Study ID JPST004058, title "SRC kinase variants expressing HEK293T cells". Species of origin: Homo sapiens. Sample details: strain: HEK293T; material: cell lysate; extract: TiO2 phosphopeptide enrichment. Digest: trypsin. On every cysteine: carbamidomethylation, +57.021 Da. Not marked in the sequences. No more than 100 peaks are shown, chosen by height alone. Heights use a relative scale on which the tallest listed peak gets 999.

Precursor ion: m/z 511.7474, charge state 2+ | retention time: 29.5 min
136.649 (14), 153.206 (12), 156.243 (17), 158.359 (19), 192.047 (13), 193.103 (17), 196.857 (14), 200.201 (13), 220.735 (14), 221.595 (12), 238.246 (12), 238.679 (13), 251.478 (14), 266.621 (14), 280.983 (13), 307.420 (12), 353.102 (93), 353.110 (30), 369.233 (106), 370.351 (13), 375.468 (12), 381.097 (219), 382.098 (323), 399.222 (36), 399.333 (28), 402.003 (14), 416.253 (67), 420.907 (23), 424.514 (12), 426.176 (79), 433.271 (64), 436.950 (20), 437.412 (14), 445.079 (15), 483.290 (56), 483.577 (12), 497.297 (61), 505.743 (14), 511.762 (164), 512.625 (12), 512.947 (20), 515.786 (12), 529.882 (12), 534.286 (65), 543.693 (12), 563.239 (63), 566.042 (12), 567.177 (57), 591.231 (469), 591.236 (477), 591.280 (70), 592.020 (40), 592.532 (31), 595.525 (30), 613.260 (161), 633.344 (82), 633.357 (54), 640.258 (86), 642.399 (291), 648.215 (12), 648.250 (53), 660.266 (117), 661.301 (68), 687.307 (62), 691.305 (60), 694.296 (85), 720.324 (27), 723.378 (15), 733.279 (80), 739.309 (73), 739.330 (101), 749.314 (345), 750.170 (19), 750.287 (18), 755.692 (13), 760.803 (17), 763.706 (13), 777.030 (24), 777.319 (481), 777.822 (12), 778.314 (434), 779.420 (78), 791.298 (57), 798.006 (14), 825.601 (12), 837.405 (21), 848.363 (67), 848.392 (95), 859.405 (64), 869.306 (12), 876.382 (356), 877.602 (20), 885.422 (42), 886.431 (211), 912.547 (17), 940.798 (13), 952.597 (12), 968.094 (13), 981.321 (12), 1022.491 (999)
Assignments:
* 642.399 = y5+
* 885.422 = y6+
* 381.097 = b2+
* 591.231 = b4+
* 777.319 = b5+
* 876.382 = b6+
* 353.102 = a2+
* 563.239 = a4+
* 749.314 = a5+
* 848.392 = a6+
* 1022.491 = precursor+
* 640.258 = Y(ph)PLW internal
Peptide call: HY(ph)PLWVK (95%)
Mods: phosphorylation on Y2; Molecular formula: C48H68N11O12P; Error: +1.6 ppm; Matched intensity: 44%; Bonds covered: 5 of 6; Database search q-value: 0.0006; From protein: MAX gene-associated protein (MGA, Q8IWI9); Residues: 1156-1162; Species: Homo sapiens; Observed mass: 1021.480 Da; Stretches of unproven order: P3-L4